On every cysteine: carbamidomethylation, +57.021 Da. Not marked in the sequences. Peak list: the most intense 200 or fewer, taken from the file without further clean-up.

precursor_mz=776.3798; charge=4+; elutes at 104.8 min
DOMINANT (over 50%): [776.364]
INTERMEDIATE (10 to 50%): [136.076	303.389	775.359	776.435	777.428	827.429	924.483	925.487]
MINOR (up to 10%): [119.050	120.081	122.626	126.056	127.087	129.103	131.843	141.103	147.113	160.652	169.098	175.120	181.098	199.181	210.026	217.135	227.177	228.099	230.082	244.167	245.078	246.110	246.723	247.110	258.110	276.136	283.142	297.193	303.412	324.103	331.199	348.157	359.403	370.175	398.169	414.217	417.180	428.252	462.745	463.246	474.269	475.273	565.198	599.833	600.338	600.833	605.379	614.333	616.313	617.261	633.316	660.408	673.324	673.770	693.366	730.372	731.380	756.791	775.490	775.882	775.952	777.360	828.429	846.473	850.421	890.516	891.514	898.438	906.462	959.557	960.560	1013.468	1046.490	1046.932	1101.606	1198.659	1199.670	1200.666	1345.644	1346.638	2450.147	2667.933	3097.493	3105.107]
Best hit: APFGDELPAKGFDPGQDTYTAPPPSGENVK (confidence 90%)
Modified residues: none
Chemical formula: C139H204N34O47
Calculated mass: 3101.4618 Da
Precursor mass error: +9.1 ppm
Intensity explained: 33%
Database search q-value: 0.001
Protein: Aconitate hydratase, mitochondrial (mAcon1, Q9VIE8)
Taxon: Drosophila melanogaster
Order taken from the database: A1-P2, F3-E6, L7-A9, K10-D13, P14-A21, S25-V29
Marked peaks: [(924.48, "y9"), (136.08, "imm. Y"), (827.43, "y8"), (925.49, "y9 M+1"), (462.75, "y9²⁺"), (129.10, "y1-H2O"), (730.37, "y7"), (120.08, "imm. F"), (1345.64, "b13"), (398.17, "int DPGQ"), (147.11, "y1"), (283.14, "int PGQ"), (141.10, "a2"), (463.25, "y9²⁺ M+1"), (417.18, "int PFGD"), (414.22, "y8²⁺"), (828.43, "y8 M+1"), (616.31, "int PAKGFD"), (898.44, "b9"), (617.26, "b6"), (731.38, "y7 M+1"), (169.10, "b2"), (673.32, "b13²⁺"), (906.46, "y9-H2O"), (297.19, "int PAK"), (245.08, "int DE"), (1346.64, "b13 M+1"), (633.32, "y6")]

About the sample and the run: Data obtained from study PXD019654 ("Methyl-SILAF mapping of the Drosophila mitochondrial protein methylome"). Sampled organism(s): Drosophila melanogaster. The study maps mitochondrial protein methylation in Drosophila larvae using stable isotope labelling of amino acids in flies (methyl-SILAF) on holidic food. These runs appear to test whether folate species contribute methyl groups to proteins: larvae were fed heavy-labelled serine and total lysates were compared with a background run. The proteins had been digested by trypsin. MS2 fragmentation method: HCD.